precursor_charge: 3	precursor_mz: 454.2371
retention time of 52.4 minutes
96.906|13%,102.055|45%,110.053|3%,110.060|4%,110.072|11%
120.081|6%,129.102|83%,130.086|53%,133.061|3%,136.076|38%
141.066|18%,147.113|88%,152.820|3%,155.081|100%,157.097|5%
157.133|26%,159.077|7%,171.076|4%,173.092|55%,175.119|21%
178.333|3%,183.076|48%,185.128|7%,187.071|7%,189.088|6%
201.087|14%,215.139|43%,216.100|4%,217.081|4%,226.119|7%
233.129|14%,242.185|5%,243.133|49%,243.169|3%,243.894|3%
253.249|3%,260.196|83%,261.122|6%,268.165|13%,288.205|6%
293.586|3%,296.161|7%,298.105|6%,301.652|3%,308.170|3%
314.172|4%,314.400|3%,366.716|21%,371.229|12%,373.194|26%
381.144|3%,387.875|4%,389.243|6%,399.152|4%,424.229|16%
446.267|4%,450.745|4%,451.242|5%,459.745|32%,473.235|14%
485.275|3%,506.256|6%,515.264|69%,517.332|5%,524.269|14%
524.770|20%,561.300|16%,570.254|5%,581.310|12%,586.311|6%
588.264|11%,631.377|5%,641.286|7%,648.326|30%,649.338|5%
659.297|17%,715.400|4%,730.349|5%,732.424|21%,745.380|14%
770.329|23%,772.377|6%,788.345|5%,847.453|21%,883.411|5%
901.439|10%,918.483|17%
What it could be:
1. EALEADTNKEIK, 99%
Formula: C57H97N15O23; Monoisotopic mass: 1359.6882 Da; Matched intensity: 62%; Backbone bonds with an ion: 10 of 11; Measured neutral mass: 1359.689 Da; Stretches of unproven order: E1-A2
Peak annotations:
102.055 a_1
129.102 y_1-H2O
130.086 y_1-NH3
147.113 y_1
157.133 internal AL-CO
159.077 internal AD-CO
173.092 a_2
183.076 b_2-H2O
185.128 internal AL
187.071 internal AD
189.088 internal DT-CO
201.087 b_2
215.139 internal LE-CO
216.100 internal TN
217.081 internal DT
242.185 y_2-H2O
243.133 internal LE
243.169 y_2-NH3
260.196 y_2
296.161 b_3-H2O
314.172 b_3
366.716 y_6^2
371.229 y_3-H2O
389.243 y_3
424.229 y_7^2
450.745 y_8-H2O^2
459.745 y_8^2
473.235 internal TNKE
485.275 internal NKEI
515.264 y_9-H2O^2
517.332 y_4
524.269 y_9^2
631.377 y_5
715.400 y_6-NH3
732.424 y_6
847.453 y_7
918.483 y_8

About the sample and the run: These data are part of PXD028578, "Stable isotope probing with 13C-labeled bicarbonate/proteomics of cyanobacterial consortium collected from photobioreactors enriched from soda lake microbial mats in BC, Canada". Sample conditions: organism: cyanobacterial consortium (Candidatus Phormidium alkaliphilum with heterotrophic bacteria); material: cell pellet; treatment: 13C-bicarbonate (2% 13C); setting: stirred photobioreactor, 16:8 h light:dark. The peptides come from proteins digested with trypsin. Instrument = Q Exactive; fragmentation = HCD.